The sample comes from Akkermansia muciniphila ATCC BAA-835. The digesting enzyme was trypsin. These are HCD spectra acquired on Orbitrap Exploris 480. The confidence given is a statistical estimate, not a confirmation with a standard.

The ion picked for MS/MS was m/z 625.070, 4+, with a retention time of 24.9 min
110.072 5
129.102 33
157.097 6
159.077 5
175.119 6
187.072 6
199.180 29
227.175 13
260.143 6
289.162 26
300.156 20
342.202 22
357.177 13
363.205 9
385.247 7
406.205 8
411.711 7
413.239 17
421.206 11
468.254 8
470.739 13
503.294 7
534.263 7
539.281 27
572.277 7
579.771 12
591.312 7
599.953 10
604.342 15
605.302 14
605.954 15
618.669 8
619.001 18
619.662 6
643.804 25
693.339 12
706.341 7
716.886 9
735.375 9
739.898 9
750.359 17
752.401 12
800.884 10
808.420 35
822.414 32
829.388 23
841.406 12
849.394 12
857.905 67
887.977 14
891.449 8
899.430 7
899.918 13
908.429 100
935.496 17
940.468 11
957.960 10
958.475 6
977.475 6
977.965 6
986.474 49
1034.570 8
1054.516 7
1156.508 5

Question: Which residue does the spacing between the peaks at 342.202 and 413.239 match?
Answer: Gap: 71.037 | Match: alanine (A) | Residue mass: 71.037

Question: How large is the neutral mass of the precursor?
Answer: Mass (neutral) 2496.251 Da, computed as (m/z − 1.00728) × 4.

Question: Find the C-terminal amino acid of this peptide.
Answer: The residue is arginine (R).

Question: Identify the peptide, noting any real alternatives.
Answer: ILDAIGVTGGTNVQFAHNREDNR
Match confidence: firm

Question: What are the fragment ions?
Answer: 110.072 (Imm-H) | 129.102 (int GV-CO) | 157.097 (int GV) | 159.077 (int TG) | 175.119 (y1) | 187.072 (int DA) | 199.180 (a2) | 227.175 (b2) | 289.162 (y2) | 300.156 (int LDA) | 342.202 (b3) | 357.177 (int DAIG) | 385.247 (a4) | 413.239 (b4) | 534.263 (y13+++) | 572.277 (y15+++) | 579.771 (y9++) | 605.954 (y16+++) | 643.804 (y10++) | 693.339 (y11++) | 750.359 (y12++) | 800.884 (y13++) | 829.388 (y14++) | 849.394 (y15-NH3++) | 857.905 (y15++) | 899.430 (y16-H2O++) | 899.918 (y16-NH3++) | 908.429 (y16++) | 957.960 (y17++) | 977.475 (y18-H2O++) | 977.965 (y18-NH3++) | 986.474 (y18++)
Probably mixed in: MKHMEAIVLSMTAKER (3+, m/z 625.66): 260.143 (b2) | 503.294 (y4) | 604.342 (y5) | 822.414 (y7) | 841.406 (b7) | 935.496 (y8) | 1034.570 (y9)